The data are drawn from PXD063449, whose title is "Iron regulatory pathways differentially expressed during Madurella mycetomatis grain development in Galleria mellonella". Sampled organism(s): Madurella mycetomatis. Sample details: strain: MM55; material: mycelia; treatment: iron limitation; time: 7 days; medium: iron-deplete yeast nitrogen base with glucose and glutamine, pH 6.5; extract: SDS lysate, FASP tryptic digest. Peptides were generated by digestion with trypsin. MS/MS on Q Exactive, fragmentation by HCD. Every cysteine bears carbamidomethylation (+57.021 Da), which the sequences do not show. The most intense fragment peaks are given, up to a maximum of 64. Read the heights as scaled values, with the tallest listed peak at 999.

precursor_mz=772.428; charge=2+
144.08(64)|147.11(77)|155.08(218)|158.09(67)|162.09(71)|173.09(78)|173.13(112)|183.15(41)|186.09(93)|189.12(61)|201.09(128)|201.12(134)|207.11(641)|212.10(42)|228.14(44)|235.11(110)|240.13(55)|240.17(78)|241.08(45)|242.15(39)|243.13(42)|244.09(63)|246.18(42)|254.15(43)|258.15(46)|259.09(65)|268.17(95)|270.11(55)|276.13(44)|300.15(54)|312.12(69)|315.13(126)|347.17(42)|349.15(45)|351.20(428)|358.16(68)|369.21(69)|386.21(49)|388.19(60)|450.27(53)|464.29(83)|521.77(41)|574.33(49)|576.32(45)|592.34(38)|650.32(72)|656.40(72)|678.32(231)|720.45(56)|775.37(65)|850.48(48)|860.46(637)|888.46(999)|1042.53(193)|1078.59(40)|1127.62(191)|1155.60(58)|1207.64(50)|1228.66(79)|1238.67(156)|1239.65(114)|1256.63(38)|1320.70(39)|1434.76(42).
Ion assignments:
189.12 → y2+
212.10 → b3-H2O+
240.13 → internal TVG-H2O
258.15 → internal TVG
268.17 → internal LPG
369.21 → internal PGLT
386.21 → b4+
388.19 → b7++
521.77 → b10++
650.32 → a6+
656.40 → y7+
678.32 → b6+
775.37 → b7+
860.46 → a8+
888.46 → b8+
1042.53 → b10+
1127.62 → a11+
1155.60 → b11+
1238.67 → b12-H2O+
1239.65 → b12-NH3+
Peptide: AGTRYEPLPGLTVGL (confidence 99%)
Backbone bonds with an ion: 7 of 14; Protein's organism: Madurella mycetomatis; Measured neutral mass: 1542.841 Da; Order not shown by the fragments: A1-R4, Y5-E6, P9-G10, T12-V13, G14-L15